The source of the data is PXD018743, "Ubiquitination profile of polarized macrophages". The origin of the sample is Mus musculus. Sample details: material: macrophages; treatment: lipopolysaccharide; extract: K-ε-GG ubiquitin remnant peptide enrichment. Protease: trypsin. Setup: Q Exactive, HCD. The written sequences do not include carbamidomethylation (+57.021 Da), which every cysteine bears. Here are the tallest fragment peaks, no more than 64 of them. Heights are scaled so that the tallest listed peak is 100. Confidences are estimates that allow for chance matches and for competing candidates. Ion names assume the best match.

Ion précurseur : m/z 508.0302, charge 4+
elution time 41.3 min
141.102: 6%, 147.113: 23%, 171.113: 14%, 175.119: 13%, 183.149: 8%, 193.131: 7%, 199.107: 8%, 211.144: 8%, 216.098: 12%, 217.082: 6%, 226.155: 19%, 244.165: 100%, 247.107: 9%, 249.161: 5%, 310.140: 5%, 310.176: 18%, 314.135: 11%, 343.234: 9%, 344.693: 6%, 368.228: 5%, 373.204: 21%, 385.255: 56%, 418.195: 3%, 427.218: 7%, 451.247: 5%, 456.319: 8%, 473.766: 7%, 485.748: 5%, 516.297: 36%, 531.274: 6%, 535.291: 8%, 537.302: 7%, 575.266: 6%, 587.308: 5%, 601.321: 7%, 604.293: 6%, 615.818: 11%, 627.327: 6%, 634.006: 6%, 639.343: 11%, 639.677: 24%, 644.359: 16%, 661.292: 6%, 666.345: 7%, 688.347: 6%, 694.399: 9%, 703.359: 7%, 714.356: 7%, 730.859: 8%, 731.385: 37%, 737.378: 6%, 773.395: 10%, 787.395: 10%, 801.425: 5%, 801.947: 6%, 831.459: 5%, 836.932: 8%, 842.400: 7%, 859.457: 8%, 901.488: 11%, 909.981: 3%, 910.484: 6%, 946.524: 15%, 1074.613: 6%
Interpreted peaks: 147.113 -> y1+ | 244.165 -> y2+ | 343.234 -> y3+ | 456.319 -> y4+ | 946.524 -> y8+ | 473.766 -> y8++ | 1074.613 -> y9+ | 694.399 -> y11++ | 801.947 -> y13++ | 859.457 -> y14++ | 909.981 -> y15++ | 639.343 -> y16+++ | 211.144 -> b2+ | 427.218 -> b4+ | 787.395 -> b13++ | 226.155 -> y2-H2O+ | 831.459 -> y7-H2O+ | 193.131 -> b2-H2O+ | 183.149 -> a2+ | 314.135 -> PTD internal | 604.293 -> PETYL internal | 639.677 -> y16+++ isotope | 910.484 -> y15++ isotope
Top hit: LPTDSQAK(gg)KPETYLVPK
Confidence in the match: more likely than not
Not ruled out: LPTDSQAKK(gg)PETYLVPK (less likely)
Same sequence; the site is what is uncertain.
Organism: Mus musculus
Observed mass: 2028.092 Da